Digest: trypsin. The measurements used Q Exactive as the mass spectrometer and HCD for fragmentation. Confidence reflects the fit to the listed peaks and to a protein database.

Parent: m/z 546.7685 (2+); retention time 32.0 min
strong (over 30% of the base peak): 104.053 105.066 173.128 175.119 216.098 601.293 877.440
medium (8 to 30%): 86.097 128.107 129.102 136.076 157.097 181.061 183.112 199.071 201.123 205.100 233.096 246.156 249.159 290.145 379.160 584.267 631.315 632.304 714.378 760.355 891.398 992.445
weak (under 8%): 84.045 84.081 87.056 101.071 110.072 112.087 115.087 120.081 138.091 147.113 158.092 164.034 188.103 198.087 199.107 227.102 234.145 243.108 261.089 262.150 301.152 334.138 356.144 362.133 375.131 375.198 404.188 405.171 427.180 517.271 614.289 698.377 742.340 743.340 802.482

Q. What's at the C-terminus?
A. R = arginine.

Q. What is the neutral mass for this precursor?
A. In daltons, 1091.522, from (m/z − 1.00728) × 2.

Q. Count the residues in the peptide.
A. A total of 9 residues.

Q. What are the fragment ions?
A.
y1 +R: 175.119
y2 +A: 246.156
y3 +E: 375.198
y5 +PE: 601.293
y5^2: 301.152
y6 +I: 714.378
y7 +Y: 877.440
b2 +SQ: 216.098
b3 +Y: 379.160
y1-NH3: 158.092
y5-NH3: 584.267
b2-H2O: 198.087
b2-NH3: 199.071
b3-NH3: 362.133
a2: 188.103
int PE-CO: 199.107
int PE: 227.102
int PEE: 356.144
int PEEA: 427.180
E-H2O immonium: 84.045
L/I immonium: 86.097
Q immonium: 101.071
R-NH3 immonium: 112.087
Y immonium: 136.076

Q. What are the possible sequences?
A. SQYIPEEAR [near certain]